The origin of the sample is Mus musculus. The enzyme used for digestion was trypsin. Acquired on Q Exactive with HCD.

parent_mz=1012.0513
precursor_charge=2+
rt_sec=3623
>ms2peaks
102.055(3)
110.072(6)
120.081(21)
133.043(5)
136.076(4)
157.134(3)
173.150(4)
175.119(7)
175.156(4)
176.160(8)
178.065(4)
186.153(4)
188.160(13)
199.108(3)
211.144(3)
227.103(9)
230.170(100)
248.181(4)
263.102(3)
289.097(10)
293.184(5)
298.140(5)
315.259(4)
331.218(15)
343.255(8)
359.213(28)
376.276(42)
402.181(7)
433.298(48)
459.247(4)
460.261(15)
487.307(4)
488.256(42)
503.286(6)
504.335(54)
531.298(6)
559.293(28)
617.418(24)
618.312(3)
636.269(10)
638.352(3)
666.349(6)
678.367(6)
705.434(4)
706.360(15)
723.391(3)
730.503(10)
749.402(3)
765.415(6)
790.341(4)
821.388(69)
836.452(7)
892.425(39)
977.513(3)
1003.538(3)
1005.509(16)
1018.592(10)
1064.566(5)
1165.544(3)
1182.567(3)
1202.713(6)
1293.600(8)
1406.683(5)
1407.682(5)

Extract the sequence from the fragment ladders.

The precursor ion (m/z 1012.0513, charge 2+) has a neutral mass of 2022.088 Da.

y ladder, starting at 19.018 for water plus a proton, read from the C-terminus:
y1 376.276: +357.258 = K(+229.16)
y2 433.298: +57.022 = G
y3 504.335: +71.037 = A
y4 617.418: +113.083 = L/I
y5 730.503: +113.085 = L/I
y7 1018.592: +288.089 = tentatively C(+57.02) + Q, order unknown
y9 1202.713: +184.121 = tentatively A + L/I, order unknown
Gap from the last y ion to MH+: 820.38 = a stretch of undetermined residues

b series (read from the N-terminus; start 1.007, a proton):
b1 359.213: +358.206 = E with the terminal +229.16
b2 488.256: +129.043 = E
b3 559.293: +71.037 = A
b4 706.360: +147.067 = F
b5 821.388: +115.028 = D
b6 892.425: +71.037 = A
b7 1005.509: +113.084 = L/I
b8 1165.544: +160.035 = C(+57.02)
b9 1293.600: +128.056 = Q
b10 1406.683: +113.083 = L/I

It matches [TMT6plex]-EEAFDAIC[Carbamidomethyl]QLIAGK[TMT6plex], which is 2022.086 Da by calculation. The mass differences alone cannot distinguish L from I.

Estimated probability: 99%
Fragment assignments: 230.170 = whole tag; 821.388 = b(5); 504.335 = y(3); 433.298 = y(2); 376.276 = y(1); 488.256 = b(2); 892.425 = b(6); 359.213 = b(1); 559.293 = b(3); 617.418 = y(4); 120.081 = imm F; 1005.509 = b(7); 331.218 = a(1); 460.261 = a(2); 706.360 = b(4); 730.503 = y(5); 1018.592 = y(7); 289.097 = C[Carbamidomethyl]Q internal; 1293.600 = b(9); 402.181 = IC[Carbamidomethyl]Q internal; 1202.713 = y(9); 531.298 = a(3); 678.367 = a(4); 1407.682 = b(10) M+1; 133.043 = imm C(cam); 1406.683 = b(10); 487.307 = y(3)-NH3; 1165.544 = b(8); 263.102 = FD internal; 1003.538 = precursor-NH3^2; 977.513 = a(7); 102.055 = imm E